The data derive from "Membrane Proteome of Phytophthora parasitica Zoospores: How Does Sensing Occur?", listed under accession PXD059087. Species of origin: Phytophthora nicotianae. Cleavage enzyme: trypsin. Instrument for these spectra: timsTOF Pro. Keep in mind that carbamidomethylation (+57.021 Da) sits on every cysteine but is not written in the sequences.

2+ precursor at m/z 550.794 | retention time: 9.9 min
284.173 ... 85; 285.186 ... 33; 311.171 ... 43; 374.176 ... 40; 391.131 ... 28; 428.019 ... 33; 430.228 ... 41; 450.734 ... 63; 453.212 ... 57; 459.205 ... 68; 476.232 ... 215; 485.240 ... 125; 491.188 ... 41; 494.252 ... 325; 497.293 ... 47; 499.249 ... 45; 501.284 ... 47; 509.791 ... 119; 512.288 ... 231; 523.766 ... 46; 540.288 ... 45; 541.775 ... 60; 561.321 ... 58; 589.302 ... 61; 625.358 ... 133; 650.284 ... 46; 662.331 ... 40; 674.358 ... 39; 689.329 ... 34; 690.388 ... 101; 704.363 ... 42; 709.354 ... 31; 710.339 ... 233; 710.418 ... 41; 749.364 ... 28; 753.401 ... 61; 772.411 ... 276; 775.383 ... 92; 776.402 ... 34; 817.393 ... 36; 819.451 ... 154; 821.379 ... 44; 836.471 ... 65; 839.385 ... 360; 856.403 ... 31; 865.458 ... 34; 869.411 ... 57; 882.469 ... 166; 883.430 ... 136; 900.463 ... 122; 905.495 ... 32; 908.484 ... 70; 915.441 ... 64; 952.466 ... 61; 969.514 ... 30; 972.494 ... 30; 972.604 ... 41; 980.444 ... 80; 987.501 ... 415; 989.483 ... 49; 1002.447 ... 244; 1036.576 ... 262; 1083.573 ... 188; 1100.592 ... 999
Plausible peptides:
#1 LSQM(ox)ILDHK: 99%
Formula: C47H81N13O15S; Bond coverage: 6 of 8; Measured neutral mass: 1099.573 Da; Order taken from the database: L6-D7, H8-K9
Peaks accounted for:
mz,ion
284.173,y2
512.288,y4
625.358,y5
772.411,y6
900.463,y7
450.734,y7 2+
987.501,y8
494.252,y8 2+
589.302,b5
836.471,y7-CH4SO
883.430,y7-NH3
485.240,y8-H2O 2+
311.171,b3-H2O